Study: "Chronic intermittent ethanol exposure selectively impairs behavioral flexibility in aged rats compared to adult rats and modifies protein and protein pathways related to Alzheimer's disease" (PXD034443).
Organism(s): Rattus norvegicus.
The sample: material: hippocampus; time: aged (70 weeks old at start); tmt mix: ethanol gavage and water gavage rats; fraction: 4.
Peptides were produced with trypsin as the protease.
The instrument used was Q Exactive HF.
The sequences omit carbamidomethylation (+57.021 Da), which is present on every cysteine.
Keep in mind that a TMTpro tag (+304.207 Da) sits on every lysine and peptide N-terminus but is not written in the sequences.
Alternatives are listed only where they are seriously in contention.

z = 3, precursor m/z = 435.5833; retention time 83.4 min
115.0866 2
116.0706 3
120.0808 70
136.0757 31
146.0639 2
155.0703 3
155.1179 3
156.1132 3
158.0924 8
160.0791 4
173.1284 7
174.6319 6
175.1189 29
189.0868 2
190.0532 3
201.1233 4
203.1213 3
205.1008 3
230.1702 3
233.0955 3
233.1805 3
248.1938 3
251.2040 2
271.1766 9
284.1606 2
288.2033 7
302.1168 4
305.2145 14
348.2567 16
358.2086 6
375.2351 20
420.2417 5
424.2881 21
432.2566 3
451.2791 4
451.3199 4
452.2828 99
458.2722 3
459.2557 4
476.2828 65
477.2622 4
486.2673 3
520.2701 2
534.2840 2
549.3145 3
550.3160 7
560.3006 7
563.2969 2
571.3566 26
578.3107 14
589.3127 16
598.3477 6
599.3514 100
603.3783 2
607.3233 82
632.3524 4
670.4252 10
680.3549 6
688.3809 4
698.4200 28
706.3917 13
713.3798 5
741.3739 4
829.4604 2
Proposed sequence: FFVMTSLR
Certainty: 99%
Competing matches: none found
Mods: only the fixed ones
Chemical formula: C55[13C]7H98N12[15N]2O14S
Calculated mass: 1303.7283 Da
Intensity explained: 78%
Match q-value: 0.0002
Protein: Tricarboxylate transport protein, mitochondrial (Slc25a1, P32089)
Protein positions: 199-206
Neutral mass: 1303.728 Da
Order not fixed by the main ion series: none
Ion assignments: 599.35 [b2], 452.28 [b1], 607.32 [y5], 120.08 [imm(F)], 476.28 [y4], 175.12 [y1], 698.42 [b3], 571.36 [a2], 424.29 [a1], 375.24 [y3], 589.31 [y5-H2O], 305.21 [tag ion], 706.39 [y6], 670.43 [a3], 271.18 [y2-NH3], 158.09 [y1-NH3], 288.20 [y2], 173.13 [int. SL-CO], 358.21 [y3-NH3], 688.38 [y6-H2O], 459.26 [y4-NH3], 201.12 [int. SL], 233.10 [int. MT], 205.10 [int. MT-CO], 458.27 [y4-H2O], 829.46 [b4], 189.09 [int. TS]